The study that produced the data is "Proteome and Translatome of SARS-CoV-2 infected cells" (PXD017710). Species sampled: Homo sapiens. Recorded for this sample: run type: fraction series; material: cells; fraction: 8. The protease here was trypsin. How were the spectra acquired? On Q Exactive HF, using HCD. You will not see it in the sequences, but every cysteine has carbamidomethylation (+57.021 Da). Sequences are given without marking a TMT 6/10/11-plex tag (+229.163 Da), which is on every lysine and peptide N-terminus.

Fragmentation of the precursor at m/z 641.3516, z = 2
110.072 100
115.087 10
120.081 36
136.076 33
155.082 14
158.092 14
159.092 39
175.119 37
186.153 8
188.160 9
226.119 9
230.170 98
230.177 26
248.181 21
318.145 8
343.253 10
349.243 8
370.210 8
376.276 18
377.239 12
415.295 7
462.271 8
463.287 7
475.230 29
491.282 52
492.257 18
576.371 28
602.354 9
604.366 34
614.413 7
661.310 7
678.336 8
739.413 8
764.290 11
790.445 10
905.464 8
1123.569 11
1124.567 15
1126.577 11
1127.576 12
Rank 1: FNIWPGYR, probability 99%
Formula: C60[13C]4H89N14[15N]O13
Error: +1.4 ppm
Bonds covered: 5 of 7
Protein match: BUD13 homolog (BUD13, Q9BRD0)
Position in protein: 576-583
Organism: Homo sapiens
Precursor neutral mass: 1280.689 Da
Order taken from the database: P5-Y7
Labelled peaks: 120.081 is Imm-F, 136.076 is Imm-Y, 155.082 is internal PG, 158.092 is y1-NH3, 159.092 is Imm-W, 175.119 is y1, 230.170 is cleaved tag, 318.145 is internal PGY, 349.243 is a1, 377.239 is b1, 463.287 is a2, 475.230 is y4-NH3, 491.282 is b2, 492.257 is y4, 576.371 is a3, 604.366 is b3, 661.310 is y5-NH3, 678.336 is y5, 790.445 is b4, 905.464 is y7